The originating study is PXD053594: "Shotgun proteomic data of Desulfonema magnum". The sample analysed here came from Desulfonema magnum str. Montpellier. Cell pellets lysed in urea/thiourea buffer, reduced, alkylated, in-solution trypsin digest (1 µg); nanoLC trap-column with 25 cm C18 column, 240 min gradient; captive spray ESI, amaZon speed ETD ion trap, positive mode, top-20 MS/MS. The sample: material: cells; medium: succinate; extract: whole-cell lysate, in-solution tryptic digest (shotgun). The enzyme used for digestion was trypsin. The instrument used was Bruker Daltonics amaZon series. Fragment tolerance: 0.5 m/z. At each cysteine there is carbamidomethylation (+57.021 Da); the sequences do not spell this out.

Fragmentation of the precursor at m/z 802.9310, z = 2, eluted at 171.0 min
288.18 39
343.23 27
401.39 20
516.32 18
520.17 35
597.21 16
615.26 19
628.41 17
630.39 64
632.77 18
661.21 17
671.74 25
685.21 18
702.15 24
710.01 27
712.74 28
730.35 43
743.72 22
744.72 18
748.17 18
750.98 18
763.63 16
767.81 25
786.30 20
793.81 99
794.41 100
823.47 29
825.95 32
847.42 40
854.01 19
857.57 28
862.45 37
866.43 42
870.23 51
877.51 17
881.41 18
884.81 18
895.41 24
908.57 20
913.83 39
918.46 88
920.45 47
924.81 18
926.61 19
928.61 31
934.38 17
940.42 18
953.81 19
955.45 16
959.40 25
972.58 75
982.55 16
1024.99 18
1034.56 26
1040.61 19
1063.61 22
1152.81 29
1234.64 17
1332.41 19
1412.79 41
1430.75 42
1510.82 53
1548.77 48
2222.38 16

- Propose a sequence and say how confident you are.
  GSIDFLDNLNDLIR (confidence 99%)

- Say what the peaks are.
  288.18 y2
401.39 y3
516.32 y4
520.17 b5
615.26 b6-H2O
630.39 y5
730.35 b7-H2O
794.41 prec-H2O++
857.57 y7
862.45 b8
955.45 y8-NH3
972.58 y8
1412.79 b13-H2O
1430.75 b13

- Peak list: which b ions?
  b5, b8 and b13.